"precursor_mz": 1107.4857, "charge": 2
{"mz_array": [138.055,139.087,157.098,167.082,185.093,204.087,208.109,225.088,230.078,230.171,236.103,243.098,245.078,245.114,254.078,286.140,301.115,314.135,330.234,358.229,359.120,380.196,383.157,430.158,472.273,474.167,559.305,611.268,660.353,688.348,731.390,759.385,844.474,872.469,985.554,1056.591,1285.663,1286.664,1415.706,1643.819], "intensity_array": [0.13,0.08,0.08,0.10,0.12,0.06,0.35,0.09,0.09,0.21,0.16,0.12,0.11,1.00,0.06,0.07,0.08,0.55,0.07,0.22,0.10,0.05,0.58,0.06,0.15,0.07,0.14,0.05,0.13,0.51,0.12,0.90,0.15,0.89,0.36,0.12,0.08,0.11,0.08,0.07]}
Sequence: (tmt)-QNSEALIANDELDC(cam)S(ph)PE, probability 0.99
Elemental formula: C84[13C]4H142N22[15N]O39PS
Precursor error: +7.7 ppm
Backbone bonds with an ion: 10 of 16
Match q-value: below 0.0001
Protein: Solute carrier family 7 member 14 (Slc7a14, Q8BXR1)
Residues: 755-771
Taxon: Mus musculus
Precursor neutral mass: 2212.957 Da
Residues whose order the peaks leave open: N9-D10, E11-S15, P16-E17
Matched peaks: y2 = 245.114; b5 = 759.385; b6 = 872.469; y3-H3PO4 = 314.135; b4 = 688.348; b7 = 985.554; b1 = 358.229; intact tag = 230.171; a6 = 844.474; b2 = 472.273; b3 = 559.305; a4 = 660.353; b8 = 1056.591; a5 = 731.390; internal DE = 245.078; b10+i = 1286.664; internal NDE = 359.120; internal ND = 230.078; b10 = 1285.663; internal AND = 301.115; y4-H3PO4 = 474.167; a1 = 330.234; internal ANDE = 430.158

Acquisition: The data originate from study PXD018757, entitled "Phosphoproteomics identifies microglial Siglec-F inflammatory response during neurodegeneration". Sampled organism(s): Mus musculus. Sample details: method: TMT labelled, phosphopeptide enrichment, LC-MS/MS. The proteins underwent trypsin digestion. Fragmentation technique: HCD.